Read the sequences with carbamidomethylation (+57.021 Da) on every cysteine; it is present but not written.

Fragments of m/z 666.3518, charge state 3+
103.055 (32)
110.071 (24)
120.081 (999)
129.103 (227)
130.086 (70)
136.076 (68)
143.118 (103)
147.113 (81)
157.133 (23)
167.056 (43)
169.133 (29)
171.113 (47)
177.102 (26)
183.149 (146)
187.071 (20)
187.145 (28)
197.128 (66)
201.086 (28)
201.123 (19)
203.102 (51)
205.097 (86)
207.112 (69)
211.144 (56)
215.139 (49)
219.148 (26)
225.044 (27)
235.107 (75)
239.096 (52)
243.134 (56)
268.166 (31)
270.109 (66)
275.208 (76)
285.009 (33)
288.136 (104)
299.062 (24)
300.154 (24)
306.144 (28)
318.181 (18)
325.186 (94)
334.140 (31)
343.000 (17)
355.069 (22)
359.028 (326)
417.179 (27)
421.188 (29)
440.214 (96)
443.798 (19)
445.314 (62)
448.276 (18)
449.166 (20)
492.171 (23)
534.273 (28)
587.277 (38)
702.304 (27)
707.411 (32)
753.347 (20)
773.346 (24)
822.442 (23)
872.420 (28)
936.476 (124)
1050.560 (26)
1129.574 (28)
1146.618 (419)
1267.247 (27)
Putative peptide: FGIEASFVPLNDFDAVKK, very high, 99%
Modifications: none; Mass error: +1.5 ppm; Bond coverage: 9 of 17; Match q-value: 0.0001; Source protein: Cys/Met metabolism PLP-dependent enzyme (Modular protein) (FUT82_05550, A0A0B7GZS7); Position in protein: 126-143; Measured neutral mass: 1996.034 Da
Annotation:
120.081  imm F
129.103  y1-H2O
130.086  y1-NH3
143.118  int. GI-CO
147.113  y1
169.133  int. VP-CO
171.113  int. GI
177.102  a2
183.149  int. PL-CO
187.071  int. DA
197.128  int. VP
201.086  int. EA
205.097  b2
207.112  int. SF-CO
211.144  int. PL
215.139  int. IE-CO
235.107  int. SF
243.134  int. IE
275.208  y2
288.136  int. ASF-H2O
300.154  int. GIE
306.144  int. ASF
318.181  b3
325.186  int. PLN
334.140  int. FDA
440.214  int. PLND
445.314  y4
449.166  int. DFDA
492.171  int. NDFD
587.277  b6-H2O
707.411  y6
822.442  y7
936.476  y8
1146.618  y10

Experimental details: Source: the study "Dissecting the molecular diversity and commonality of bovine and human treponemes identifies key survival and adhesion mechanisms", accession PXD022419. Sample conditions: material: cell pellet. Digestion protease: trypsin. Mass spectrometer: Q Exactive.